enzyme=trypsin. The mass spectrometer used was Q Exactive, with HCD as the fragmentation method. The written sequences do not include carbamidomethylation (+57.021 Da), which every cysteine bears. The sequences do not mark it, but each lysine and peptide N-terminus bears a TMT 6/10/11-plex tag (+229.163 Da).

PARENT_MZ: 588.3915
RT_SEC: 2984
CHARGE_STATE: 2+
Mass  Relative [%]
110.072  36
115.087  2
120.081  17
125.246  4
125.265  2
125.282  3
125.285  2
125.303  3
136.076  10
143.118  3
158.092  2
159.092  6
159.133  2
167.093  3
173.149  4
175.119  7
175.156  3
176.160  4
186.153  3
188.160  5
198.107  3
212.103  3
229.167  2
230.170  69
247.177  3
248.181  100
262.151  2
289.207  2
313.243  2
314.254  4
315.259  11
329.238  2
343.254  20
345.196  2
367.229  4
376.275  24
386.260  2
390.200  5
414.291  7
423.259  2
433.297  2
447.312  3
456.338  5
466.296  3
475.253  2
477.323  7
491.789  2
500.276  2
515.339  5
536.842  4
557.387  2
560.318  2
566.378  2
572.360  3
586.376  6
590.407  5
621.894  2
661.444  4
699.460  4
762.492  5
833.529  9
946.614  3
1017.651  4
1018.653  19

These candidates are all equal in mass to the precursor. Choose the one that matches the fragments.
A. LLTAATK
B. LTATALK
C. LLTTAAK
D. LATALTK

Candidate D. Matches among the b and y ions: 7 for A, 5 for B, 6 for C and 11 for D.

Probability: 0.99
Fragment annotation: intact tag = 230.170; y1 = 376.275; b1 = 343.254; a1 = 315.259; y6 = 833.529; y2 = 477.323; b2 = 414.291; b4 = 586.376; b3 = 515.339; y5 = 762.492; y3 = 590.407; y4 = 661.444; b5 = 699.460